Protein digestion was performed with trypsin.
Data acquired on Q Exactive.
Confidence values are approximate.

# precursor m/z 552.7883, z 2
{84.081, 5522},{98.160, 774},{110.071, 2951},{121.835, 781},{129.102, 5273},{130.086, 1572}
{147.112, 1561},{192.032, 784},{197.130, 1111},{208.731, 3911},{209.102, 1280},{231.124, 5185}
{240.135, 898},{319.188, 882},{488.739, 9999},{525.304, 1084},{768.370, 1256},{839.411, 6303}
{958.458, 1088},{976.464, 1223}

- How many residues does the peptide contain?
  A total of 9 residues.

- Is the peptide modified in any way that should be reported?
  No, none to report.

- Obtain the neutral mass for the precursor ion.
  1103.562 Da [(m/z − 1.00728) × 2].

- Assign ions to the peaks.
  y1 at 147.11, y6 at 768.37, y7 at 839.41, y8 at 976.46, y8^2 at 488.74, b8 at 958.46, y1-18 at 129.10, y1-17 at 130.09, b3-18 at 319.19, HA internal at 209.10, K-17 immonium at 84.08, H immonium at 110.07

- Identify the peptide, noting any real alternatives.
  KHAYETVEK
Match probability: 0.99
Close rivals: none

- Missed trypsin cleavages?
  1 altogether: after K1.

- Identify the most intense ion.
  The peak at m/z 488.739 belongs to y8^2, i.e. the last 8 residues (HAYETVEK), charge 2+.

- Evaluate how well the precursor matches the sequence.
  The computed m/z is 552.7878; the error is therefore +0.8 ppm.

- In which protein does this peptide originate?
  Phosphoribosylamine--glycine ligase (purD, A0A9R0P7T9), residues 386 to 394.